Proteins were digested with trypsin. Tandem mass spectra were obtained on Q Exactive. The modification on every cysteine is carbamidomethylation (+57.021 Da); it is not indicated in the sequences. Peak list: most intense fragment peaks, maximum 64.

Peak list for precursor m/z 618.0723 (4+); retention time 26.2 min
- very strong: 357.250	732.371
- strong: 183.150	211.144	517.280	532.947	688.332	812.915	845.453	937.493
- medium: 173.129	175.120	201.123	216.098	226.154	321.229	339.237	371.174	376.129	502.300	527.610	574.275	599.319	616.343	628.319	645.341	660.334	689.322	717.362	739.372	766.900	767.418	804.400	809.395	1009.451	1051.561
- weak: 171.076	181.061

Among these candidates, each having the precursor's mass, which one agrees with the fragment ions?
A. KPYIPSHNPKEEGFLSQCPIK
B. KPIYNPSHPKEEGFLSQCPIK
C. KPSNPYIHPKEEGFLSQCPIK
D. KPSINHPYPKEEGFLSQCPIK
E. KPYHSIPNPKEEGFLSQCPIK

The answer is B.

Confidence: 0.99
Marked peaks:
* 357.250 = y3
* 517.280 = y4
* 645.341 = y5
* 732.371 = y6
* 845.453 = y7
* 766.900 = y13 2+
* 226.154 = b2
* 339.237 = b3
* 502.300 = b4
* 616.343 = b5
* 937.493 = b8
* 739.372 = b13 2+
* 812.915 = b14 2+
* 628.319 = y5-NH3
* 321.229 = b3-H2O
* 599.319 = b5-NH3
* 804.400 = b14-NH3 2+
* 173.129 = internal LS-CO
* 183.150 = internal PI-CO
* 201.123 = internal LS
* 211.144 = internal PI
* 216.098 = internal SQ
* 371.174 = internal CPI
* 376.129 = internal SQC
* 688.332 = internal PKEEGF